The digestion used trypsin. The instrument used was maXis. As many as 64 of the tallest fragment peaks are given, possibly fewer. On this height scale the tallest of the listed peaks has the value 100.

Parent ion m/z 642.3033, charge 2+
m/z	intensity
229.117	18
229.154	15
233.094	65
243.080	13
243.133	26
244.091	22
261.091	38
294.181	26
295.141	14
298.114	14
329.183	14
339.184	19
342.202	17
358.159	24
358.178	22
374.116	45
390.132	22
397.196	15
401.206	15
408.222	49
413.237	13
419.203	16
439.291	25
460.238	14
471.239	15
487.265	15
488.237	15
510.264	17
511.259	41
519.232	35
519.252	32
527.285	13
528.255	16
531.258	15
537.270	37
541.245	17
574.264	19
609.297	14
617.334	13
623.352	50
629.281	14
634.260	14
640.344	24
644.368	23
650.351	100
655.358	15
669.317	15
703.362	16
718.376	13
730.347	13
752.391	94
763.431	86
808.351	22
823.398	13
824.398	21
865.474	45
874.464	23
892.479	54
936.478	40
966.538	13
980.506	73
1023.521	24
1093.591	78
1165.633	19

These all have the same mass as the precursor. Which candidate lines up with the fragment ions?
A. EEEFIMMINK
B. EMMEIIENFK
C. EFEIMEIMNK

Choose B, EMMEIIENFK. The number of matched b and y ions is 0 for A, 9 for B and 1 for C.

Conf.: 99%
Ion assignments: 233.094 a2, 243.080 b2-H2O, 261.091 b2, 294.181 y2, 374.116 b3-H2O, 408.222 y3, 519.252 y4-H2O, 537.270 y4, 634.260 b5, 650.351 y5, 763.431 y6, 874.464 y7-H2O, 892.479 y7, 1023.521 y8